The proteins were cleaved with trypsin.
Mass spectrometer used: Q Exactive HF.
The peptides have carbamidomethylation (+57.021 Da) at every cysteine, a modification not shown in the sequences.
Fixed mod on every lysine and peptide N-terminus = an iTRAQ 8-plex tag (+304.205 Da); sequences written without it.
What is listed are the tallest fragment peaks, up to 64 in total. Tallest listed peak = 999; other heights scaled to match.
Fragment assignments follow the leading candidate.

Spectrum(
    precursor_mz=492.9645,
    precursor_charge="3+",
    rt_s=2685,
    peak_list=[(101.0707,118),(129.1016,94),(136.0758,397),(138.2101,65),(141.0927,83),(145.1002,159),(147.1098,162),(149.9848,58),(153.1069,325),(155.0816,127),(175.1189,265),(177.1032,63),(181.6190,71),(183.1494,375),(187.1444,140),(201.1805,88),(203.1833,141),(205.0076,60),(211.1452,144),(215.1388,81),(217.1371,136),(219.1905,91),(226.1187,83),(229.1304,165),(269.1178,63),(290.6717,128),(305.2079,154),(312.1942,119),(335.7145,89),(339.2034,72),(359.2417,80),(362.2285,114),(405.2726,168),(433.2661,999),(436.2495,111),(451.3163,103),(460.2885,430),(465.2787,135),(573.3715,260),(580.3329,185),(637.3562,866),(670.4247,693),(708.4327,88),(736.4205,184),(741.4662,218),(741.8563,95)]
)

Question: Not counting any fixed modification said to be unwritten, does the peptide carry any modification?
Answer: No modification to report.

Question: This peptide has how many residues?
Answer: 11 residues.

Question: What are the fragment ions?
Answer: [(175.12, "y1 +R"), (359.24, "y3 +IA"), (460.29, "y4 +T"), (573.37, "y5 +I"), (670.42, "y6 +P"), (335.71, "y6++"), (741.47, "y7 +A"), (433.27, "b1 +Q"), (580.33, "b2 +F"), (637.36, "b3 +G"), (736.42, "b4 +V"), (229.13, "y2-NH3"), (362.23, "y7-H2O++"), (405.27, "a1"), (708.43, "a4"), (183.15, "int. PI-CO"), (187.14, "int. IT-CO"), (211.15, "int. PI"), (215.14, "int. IT"), (312.19, "int. PIT"), (101.07, "Q immonium")]

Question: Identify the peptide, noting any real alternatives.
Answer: QFGVAPITIAR
Confidence: 99%

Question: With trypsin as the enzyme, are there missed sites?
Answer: No.

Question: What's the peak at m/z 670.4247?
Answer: That's y6 at m/z 670.4247, in other words the last 6 residues (PITIAR), charge 1+.

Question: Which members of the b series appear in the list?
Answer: b1, b2, b3 and b4.